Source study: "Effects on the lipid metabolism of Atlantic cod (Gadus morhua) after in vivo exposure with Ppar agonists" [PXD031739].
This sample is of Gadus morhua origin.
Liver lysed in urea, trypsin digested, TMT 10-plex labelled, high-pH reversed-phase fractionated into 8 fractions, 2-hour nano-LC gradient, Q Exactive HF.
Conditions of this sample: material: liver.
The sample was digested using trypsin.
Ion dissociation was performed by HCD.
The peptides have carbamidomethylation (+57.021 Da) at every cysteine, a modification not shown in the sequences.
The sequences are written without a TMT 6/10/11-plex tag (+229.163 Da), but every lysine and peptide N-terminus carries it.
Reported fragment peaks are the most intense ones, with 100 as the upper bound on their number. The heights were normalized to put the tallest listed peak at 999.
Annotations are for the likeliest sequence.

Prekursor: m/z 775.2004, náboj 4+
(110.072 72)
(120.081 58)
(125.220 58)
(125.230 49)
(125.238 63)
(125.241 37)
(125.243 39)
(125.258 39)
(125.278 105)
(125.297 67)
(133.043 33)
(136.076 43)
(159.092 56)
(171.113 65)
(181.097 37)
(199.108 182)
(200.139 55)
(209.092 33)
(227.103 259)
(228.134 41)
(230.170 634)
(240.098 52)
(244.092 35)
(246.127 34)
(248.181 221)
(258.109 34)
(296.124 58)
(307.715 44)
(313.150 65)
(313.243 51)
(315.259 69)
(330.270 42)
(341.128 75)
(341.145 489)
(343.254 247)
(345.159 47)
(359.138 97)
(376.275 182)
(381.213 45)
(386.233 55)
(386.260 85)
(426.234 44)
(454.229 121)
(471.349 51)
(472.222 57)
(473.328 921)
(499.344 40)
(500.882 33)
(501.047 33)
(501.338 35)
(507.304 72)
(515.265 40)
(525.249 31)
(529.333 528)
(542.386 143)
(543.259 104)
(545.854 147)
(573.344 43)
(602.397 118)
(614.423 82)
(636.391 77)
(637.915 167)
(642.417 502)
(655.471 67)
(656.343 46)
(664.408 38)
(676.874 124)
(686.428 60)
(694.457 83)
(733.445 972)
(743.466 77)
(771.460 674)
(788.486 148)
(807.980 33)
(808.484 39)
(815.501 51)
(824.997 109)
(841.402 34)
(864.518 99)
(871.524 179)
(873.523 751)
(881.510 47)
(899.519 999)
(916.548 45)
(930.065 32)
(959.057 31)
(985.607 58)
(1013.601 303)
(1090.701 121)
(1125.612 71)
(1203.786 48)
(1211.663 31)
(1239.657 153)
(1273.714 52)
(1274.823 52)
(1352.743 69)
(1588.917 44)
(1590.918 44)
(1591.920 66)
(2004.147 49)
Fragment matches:
376.275,y1
473.328,y2
636.391,y3
733.445,y4
1090.701,y5
545.854,y5++
1203.786,y6
602.397,y6++
1274.823,y7
637.915,y7++
694.457,y8++
824.997,y10++
873.523,y11++
930.065,y12++
343.254,b1
529.333,b2
642.417,b3
771.460,b4
899.519,b5
1125.612,b7
1239.657,b8
1352.743,b9
864.518,y11-H2O++
881.510,b5-H2O
315.259,a1
501.338,a2
614.423,a3
743.466,a4
871.524,a5
1211.663,a8
171.113,internal-PT-CO
181.097,internal-PT-H2O
199.108,internal-PT
200.139,internal-NL-CO
209.092,internal-PE-H2O
227.103,internal-PE
228.134,internal-NL
240.098,internal-EQ-H2O
244.092,internal-EN
258.109,internal-EQ
341.128,internal-PTC-H2O
341.145,internal-PEN
345.159,internal-CLA
359.138,internal-PTC
426.234,internal-NLPT
454.229,internal-PENL
471.349,internal-LK
472.222,internal-LPTC
542.386,internal-ALK
543.259,internal-PTCLA
655.471,internal-LALK
656.343,internal-PTCLAL
133.043,C(cam) immonium
136.076,Y immonium
159.092,W immonium
230.170,tag ion
Peptide candidates:
1. LWIEQPENLPTCLALKPYPK [99%]
Monoisotopic mass: 3096.7654 Da; Precursor mass error: +2.3 ppm; Matched intensity: 79%; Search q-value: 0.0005